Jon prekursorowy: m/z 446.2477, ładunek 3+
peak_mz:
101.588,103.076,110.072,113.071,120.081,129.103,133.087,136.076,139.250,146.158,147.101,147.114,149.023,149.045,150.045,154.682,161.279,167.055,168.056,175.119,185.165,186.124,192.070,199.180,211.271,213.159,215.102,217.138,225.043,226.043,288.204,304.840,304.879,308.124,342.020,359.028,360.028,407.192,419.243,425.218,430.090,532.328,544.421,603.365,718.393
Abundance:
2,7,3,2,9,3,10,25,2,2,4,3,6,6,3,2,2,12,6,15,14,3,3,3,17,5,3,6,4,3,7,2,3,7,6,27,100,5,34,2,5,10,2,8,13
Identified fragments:
m/z 175.119: y1
m/z 288.204: y2
m/z 419.243: y3
m/z 532.328: y4
m/z 603.365: y5
m/z 718.393: y6
m/z 213.159: b2
m/z 185.165: a2
m/z 308.124: int(SGY)
m/z 407.192: int(SGYV)
m/z 136.076: immonium Y
Top hit: VLSGYVDAIMIR, 99%
Molecular formula: C60H101N15O17S | Calculated mass: 1335.7221 Da | Explained intensity: 34% | Bonds covered: 7 of 11 | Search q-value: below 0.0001 | Protein match: Ornithine carbamoyltransferase (argF, P18186) | Precursor neutral mass: 1335.721 Da

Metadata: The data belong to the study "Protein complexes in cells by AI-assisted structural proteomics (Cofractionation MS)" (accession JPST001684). The origin of the sample is Bacillus subtilis subsp. subtilis str. 168. Peptides were generated by digestion with trypsin. Acquired on Q Exactive.